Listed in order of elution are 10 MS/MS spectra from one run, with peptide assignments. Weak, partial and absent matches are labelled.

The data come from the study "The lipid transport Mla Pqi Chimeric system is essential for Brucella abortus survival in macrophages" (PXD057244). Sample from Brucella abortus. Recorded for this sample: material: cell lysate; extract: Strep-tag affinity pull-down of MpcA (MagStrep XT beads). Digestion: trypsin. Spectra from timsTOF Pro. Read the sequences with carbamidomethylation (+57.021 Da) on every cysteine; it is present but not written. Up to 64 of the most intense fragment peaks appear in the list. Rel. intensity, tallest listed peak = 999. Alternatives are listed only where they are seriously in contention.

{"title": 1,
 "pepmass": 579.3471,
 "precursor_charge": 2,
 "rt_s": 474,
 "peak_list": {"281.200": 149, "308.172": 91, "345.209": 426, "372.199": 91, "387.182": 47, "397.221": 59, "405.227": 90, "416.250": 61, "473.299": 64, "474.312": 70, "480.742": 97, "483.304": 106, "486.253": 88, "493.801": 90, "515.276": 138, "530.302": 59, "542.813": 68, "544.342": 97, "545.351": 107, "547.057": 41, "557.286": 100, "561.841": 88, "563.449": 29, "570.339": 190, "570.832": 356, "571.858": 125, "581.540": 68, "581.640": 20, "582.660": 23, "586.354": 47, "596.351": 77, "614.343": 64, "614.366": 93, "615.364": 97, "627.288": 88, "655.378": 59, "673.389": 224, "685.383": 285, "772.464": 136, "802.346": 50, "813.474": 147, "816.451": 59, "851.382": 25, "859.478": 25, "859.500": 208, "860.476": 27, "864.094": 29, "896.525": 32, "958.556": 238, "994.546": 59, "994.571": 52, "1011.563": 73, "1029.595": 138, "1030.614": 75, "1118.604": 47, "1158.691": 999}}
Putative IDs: not identified
Neutral mass: 1156.680 Da

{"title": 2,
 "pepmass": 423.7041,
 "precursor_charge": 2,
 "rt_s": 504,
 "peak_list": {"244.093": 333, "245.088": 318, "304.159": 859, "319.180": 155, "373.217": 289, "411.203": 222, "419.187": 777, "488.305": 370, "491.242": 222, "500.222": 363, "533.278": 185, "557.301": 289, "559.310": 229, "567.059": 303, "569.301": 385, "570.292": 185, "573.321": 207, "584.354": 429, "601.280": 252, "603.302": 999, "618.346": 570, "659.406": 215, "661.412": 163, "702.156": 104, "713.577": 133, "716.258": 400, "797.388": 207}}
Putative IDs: unknown
Neutral mass: 845.394 Da

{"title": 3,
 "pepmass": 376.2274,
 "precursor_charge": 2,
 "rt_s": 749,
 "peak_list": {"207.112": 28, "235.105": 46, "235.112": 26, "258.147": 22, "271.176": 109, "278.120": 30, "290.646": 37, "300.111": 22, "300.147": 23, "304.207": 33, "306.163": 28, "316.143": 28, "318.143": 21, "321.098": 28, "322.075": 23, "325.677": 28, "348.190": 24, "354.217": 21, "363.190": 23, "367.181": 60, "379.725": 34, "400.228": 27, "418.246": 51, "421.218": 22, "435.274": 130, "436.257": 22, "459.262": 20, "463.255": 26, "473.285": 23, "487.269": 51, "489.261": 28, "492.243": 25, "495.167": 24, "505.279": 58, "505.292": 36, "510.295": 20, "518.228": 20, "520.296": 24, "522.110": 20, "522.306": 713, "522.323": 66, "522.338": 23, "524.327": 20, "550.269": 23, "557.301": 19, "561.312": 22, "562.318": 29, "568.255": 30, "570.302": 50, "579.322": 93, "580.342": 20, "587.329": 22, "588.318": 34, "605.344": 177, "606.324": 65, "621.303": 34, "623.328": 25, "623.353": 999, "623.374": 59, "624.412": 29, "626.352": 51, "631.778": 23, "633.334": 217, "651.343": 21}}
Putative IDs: not identified
Neutral mass: 750.440 Da

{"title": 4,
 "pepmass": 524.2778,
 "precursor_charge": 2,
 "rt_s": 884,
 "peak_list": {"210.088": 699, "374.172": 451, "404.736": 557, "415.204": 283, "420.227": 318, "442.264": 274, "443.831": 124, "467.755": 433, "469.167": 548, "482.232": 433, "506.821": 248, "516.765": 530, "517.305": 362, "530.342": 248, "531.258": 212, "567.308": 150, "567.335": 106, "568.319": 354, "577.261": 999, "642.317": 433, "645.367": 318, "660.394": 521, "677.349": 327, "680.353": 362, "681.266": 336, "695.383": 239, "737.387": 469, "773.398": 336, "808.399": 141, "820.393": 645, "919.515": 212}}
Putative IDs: none found
Neutral mass: 1046.541 Da

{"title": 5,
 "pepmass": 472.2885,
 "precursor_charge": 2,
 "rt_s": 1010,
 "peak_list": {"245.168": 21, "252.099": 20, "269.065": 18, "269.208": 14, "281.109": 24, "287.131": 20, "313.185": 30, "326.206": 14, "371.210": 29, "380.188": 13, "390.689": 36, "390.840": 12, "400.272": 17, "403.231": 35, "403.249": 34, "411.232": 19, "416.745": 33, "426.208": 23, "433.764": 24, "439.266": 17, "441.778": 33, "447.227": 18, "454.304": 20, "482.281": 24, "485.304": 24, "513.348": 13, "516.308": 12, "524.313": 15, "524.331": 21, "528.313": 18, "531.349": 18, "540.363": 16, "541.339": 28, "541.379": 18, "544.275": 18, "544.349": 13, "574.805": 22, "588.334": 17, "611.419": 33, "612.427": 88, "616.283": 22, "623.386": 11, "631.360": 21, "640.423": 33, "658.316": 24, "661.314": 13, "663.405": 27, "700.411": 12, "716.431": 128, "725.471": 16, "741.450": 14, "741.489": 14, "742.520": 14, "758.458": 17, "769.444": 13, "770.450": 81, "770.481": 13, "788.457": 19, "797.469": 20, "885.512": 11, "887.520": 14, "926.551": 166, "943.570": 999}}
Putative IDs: {"RASLLVER": 0.75, "none of these": 0.25}
Neutral mass: 942.562 Da
Matched peaks: 403.231 [y(3)]; 516.308 [y(4)]; 716.431 [y(6)]; 541.339 [b(5)]; 640.423 [b(6)]; 769.444 [b(7)]; 287.131 [y(2)-NH3]; 770.450 [y(7)-NH3]; 411.232 [b(4)-NH3]; 524.313 [b(5)-NH3]; 623.386 [b(6)-NH3]; 513.348 [a(5)]; 943.570 [prec]

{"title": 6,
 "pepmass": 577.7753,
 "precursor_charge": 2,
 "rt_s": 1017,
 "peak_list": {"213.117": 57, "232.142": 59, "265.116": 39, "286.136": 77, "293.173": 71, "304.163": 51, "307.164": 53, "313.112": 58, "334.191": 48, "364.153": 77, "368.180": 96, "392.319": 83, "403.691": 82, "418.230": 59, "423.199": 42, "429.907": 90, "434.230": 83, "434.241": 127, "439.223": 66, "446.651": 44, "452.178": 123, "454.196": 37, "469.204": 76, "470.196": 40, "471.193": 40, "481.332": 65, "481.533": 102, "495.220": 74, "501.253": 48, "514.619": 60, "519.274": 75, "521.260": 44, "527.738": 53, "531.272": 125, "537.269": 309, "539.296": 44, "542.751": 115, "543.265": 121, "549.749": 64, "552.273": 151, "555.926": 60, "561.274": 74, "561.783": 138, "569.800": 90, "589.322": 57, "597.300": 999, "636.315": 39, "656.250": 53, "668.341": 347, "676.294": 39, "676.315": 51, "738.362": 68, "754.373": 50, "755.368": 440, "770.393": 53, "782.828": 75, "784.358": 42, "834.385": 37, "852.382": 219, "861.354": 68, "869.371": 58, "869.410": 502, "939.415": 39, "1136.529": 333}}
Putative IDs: no reliable match
Neutral mass: 1153.536 Da

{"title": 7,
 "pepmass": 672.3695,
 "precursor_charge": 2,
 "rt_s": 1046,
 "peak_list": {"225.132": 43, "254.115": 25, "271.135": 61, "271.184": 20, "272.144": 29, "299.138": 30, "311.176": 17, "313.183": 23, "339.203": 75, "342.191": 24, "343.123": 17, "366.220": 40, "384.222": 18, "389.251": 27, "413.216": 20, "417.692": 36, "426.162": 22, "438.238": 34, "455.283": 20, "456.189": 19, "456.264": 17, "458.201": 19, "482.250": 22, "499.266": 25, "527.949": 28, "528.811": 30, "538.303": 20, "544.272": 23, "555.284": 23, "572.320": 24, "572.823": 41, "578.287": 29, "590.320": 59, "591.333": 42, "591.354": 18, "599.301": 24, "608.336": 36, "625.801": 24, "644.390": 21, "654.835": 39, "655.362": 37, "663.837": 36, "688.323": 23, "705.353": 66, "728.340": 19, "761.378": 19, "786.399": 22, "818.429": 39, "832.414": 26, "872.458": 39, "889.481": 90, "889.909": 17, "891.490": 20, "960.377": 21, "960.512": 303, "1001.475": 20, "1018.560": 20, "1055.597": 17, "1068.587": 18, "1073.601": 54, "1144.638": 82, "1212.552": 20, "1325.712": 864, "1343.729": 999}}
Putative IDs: none found
Neutral mass: 1342.724 Da

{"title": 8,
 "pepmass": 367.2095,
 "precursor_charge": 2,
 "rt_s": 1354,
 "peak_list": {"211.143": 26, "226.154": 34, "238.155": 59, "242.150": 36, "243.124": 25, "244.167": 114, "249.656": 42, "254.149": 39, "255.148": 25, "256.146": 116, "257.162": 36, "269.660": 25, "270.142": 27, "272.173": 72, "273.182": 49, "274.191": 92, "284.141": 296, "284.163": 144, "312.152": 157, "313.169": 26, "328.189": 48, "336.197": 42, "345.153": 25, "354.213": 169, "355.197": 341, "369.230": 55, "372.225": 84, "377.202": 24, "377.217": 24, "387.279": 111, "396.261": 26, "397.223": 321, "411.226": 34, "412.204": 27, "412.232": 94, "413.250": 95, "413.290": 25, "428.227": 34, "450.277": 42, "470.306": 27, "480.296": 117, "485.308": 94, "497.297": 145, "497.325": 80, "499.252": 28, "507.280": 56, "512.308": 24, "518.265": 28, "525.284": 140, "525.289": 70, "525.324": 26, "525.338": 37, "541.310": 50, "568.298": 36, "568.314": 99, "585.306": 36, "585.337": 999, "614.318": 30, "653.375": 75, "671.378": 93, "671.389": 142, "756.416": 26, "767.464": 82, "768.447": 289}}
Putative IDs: unidentified
Neutral mass: 732.404 Da

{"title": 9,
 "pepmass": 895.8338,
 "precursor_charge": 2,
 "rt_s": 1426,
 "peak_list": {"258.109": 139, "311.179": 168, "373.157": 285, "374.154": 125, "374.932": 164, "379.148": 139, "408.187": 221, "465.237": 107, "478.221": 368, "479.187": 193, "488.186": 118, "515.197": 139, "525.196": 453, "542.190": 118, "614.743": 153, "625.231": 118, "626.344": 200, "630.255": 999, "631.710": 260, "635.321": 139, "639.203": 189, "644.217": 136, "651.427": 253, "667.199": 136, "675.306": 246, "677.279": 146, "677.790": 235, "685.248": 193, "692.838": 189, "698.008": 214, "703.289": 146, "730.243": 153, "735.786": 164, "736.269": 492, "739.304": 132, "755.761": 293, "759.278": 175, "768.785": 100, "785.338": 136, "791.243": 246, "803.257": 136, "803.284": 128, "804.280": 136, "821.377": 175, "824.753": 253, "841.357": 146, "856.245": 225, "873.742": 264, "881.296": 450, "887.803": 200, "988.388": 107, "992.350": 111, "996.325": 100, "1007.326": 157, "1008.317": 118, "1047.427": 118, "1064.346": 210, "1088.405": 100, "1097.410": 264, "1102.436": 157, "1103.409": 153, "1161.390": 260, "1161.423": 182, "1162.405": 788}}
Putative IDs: no peptide assigned
Neutral mass: 1789.653 Da

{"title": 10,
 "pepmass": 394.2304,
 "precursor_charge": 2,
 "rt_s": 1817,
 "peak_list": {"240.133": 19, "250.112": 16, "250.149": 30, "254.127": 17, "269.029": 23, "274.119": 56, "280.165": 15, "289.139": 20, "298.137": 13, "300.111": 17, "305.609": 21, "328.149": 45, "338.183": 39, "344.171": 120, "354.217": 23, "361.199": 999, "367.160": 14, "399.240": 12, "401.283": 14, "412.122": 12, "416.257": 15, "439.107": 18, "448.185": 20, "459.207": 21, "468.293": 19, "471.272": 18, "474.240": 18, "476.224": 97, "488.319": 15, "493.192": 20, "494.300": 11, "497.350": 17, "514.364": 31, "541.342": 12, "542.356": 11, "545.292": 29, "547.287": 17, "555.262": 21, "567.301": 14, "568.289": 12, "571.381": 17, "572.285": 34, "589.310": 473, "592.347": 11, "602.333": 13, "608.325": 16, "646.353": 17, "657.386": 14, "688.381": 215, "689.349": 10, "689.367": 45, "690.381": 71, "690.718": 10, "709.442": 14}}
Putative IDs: unidentified
Neutral mass: 786.446 Da